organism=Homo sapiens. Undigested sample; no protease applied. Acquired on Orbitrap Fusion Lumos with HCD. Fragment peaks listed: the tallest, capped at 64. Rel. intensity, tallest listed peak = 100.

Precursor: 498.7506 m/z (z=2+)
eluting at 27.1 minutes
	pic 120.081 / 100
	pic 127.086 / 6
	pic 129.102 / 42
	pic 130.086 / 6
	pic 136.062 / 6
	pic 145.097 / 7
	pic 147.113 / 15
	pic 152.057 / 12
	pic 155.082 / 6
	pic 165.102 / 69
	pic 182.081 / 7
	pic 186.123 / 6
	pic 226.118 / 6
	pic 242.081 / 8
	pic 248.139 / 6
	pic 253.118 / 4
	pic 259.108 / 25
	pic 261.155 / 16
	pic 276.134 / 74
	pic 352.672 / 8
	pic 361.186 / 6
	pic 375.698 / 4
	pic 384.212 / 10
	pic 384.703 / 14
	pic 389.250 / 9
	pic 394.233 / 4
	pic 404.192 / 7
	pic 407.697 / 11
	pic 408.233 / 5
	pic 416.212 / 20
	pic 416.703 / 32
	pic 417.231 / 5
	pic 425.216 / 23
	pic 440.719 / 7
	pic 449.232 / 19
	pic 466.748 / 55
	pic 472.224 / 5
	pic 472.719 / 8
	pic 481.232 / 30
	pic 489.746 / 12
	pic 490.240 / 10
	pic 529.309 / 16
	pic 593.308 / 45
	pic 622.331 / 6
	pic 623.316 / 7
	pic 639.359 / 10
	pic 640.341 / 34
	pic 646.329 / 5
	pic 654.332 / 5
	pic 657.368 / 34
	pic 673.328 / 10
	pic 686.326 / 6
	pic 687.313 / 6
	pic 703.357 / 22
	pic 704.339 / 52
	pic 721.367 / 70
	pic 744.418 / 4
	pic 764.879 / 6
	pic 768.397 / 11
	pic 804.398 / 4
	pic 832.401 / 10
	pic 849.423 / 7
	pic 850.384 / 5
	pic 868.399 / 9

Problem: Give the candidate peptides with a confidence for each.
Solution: FQQGM(+15.99)KNK - 99%

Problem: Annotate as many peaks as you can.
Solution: 147.11 -> y1 +K; 261.16 -> y2 +N; 389.25 -> y3 +K; 593.31 -> y5 +GM(+15.99); 721.37 -> y6 +Q; 361.19 -> y6^2; 849.42 -> y7 +Q; 425.22 -> y7^2; 276.13 -> b2 +FQ; 404.19 -> b3 +Q; 850.38 -> b7; 129.10 -> y1-H2O; 130.09 -> y1-NH3; 529.31 -> y5-CH4SO; 657.37 -> y6-CH4SO; 704.34 -> y6-NH3; 352.67 -> y6-NH3^2; 832.40 -> y7-NH3; 416.70 -> y7-NH3^2; 259.11 -> b2-NH3; 248.14 -> a2; 466.75 -> p-CH4SO^2; 489.75 -> p-H2O^2; 490.24 -> p-NH3^2; 120.08 -> immonium F

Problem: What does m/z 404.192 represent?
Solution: That's b3 at m/z 404.192, in other words the first 3 residues (FQQ), charge 1+.

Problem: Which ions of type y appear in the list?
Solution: y1, y2, y3, y5, y6 and y7.

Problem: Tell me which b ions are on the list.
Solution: b2, b3 and b7.